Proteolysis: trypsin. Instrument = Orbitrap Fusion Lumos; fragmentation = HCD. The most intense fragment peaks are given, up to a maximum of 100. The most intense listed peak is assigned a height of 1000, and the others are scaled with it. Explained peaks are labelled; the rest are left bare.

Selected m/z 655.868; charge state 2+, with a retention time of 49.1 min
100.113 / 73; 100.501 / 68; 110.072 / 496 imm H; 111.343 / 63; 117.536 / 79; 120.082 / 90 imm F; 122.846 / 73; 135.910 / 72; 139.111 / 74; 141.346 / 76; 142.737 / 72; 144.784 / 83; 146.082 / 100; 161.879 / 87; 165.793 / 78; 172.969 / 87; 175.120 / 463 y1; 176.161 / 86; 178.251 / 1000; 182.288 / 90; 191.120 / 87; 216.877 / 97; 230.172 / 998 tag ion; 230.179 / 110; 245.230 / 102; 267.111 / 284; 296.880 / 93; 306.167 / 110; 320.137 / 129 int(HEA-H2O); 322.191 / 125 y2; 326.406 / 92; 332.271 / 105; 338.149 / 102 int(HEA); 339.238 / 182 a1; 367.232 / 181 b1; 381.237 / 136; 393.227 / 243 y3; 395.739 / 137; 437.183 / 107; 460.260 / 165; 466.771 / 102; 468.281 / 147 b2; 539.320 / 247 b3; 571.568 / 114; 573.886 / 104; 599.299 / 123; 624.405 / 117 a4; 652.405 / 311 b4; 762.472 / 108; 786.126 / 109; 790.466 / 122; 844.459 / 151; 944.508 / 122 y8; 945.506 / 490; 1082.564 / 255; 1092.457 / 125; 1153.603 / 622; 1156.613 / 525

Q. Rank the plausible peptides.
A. [TMT6plex]-HTALHEAFR 0.99

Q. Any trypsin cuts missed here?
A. Missed sites: 0.

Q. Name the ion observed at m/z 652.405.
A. You are looking at b4 at m/z 652.405, which corresponds to the first 4 residues (HTAL), charge 1+.